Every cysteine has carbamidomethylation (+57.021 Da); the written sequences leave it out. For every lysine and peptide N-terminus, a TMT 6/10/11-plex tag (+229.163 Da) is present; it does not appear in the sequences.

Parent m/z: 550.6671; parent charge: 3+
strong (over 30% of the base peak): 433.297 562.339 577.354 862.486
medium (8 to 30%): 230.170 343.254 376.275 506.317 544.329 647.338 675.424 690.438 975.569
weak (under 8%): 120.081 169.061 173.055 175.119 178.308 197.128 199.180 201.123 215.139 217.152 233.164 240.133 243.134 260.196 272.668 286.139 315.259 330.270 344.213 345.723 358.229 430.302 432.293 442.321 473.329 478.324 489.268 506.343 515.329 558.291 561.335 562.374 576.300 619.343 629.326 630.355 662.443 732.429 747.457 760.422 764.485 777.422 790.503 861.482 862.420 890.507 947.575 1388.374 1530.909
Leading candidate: IYAIGDILEGK
Probability correct: 99%
Modified residues: only the fixed ones
Error: -0.7 ppm
Explained intensity: 80%
Backbone bonds with an ion: 10 of 10
Protein: Thioredoxin reductase 1, cytoplasmic (Txnrd1, Q9JMH6)
Location: 443-453
Cleavage: one end was not made by the enzyme
Interpreted peaks: b6 862.486; y2 433.297; y3 562.339; b3 577.354; intact tag 230.170; y4 675.424; b4 690.438; b2 506.317; b1 343.254; y1 376.275; b7 975.569; y3-H2O 544.329; b5 747.457; internal LE-CO 215.139; a1 315.259; a7 947.575; a4 662.443; internal LE 243.134; internal IGD 286.139; y3-H2O++ 272.668; y2++ 217.152; internal GD 173.055; a2 478.324

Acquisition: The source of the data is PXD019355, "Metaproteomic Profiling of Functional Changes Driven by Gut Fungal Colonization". The sample originates from Mus musculus. Sample conditions: material: jejunal tissue. Enzyme used for proteolysis: trypsin. Mass spectrometer Orbitrap Fusion Lumos, fragmentation HCD.